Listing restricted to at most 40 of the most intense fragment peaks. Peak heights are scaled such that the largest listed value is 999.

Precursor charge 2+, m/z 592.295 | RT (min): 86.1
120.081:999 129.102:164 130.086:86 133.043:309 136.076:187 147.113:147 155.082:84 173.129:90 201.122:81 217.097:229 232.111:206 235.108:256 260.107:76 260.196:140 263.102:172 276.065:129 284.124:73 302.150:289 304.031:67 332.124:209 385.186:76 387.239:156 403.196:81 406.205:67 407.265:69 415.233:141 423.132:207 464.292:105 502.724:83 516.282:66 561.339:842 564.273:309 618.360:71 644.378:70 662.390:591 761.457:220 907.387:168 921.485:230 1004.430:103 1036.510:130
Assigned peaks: imm(F) (120.081), y1-H2O (129.102), y1-NH3 (130.086), imm(C(cam)) (133.043), y1 (147.113), int(PG) (155.082), int(VT-CO) (173.129), int(VT) (201.122), int(C(+57.02)V-CO) (232.111), a2 (235.108), int(C(+57.02)V) (260.107), y2 (260.196), b2 (263.102), int(N(+0.98)C(+57.02)) (276.065), int(PGF) (302.150), int(TPGF) (403.196), y3 (407.265), int(PGFI) (415.233), b3 (423.132), y5 (561.339), y6-H2O (644.378), y6 (662.390), y7 (761.457), y8 (921.485), y9 (1036.510)
Putative IDs:
1. FN(+0.98)C(+57.02)VTPGFIK, 99%
Modifications: deamidation on N2 and carbamidomethylation on C3
Monoisotopic mass: 1182.5743 Da
Bonds covered: 8 of 9
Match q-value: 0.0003
Organism: Helicobacter cinaedi
Measured neutral mass: 1182.575 Da

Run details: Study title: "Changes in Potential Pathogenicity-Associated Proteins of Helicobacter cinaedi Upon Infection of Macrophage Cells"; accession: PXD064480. The origin of the sample is Helicobacter cinaedi CCUG 18818 = ATCC BAA-847. Recorded for this sample: strain: ATCC BAA-847. The sample was digested using trypsin. Mass spectrometer: Q Exactive HF.